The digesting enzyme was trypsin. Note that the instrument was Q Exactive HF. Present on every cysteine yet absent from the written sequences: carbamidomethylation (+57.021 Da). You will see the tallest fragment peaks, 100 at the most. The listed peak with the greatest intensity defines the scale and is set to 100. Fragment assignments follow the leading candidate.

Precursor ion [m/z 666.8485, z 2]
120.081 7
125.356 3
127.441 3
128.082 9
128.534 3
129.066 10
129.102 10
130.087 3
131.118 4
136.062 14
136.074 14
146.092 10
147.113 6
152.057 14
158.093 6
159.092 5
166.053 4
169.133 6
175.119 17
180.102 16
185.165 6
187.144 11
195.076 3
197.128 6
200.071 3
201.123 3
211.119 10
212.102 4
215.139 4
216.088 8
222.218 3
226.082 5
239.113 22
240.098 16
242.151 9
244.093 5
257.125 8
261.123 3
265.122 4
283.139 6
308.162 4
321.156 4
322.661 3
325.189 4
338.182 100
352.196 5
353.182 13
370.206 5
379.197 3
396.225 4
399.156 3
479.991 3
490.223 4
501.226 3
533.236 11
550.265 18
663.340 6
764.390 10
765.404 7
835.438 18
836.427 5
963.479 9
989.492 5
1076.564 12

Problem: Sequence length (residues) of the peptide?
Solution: 11 residues in total.

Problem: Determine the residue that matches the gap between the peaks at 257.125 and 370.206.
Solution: It works out to 113.081, which fits leucine or isoleucine (L/I) (residue mass 113.084).

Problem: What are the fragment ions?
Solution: 136.074 Imm-Y, 158.093 y1-NH3, 175.119 y1, 187.144 internal-TI-CO, 197.128 internal-TI-H2O, 215.139 internal-TI, 239.113 b2-H2O, 240.098 b2-NH3, 242.151 internal-QL, 257.125 b2, 321.156 y2-NH3, 338.182 y2, 352.196 b3-H2O, 353.182 b3-NH3, 370.206 b3, 533.236 y4-NH3, 550.265 y4, 663.340 y5, 764.390 y6, 835.438 y7, 963.479 y8, 1076.564 y9

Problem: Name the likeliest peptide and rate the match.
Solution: QQLQATIPDYR - 99%

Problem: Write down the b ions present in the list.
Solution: b2 and b3.

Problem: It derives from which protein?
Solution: Conjugal transfer protein (pilX5, B1VJ48, Proteus mirabilis), residues 231 to 241.

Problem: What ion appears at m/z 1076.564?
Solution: The peak at m/z 1076.564 belongs to y9, i.e. the last 9 residues (LQATIPDYR), charge 1+.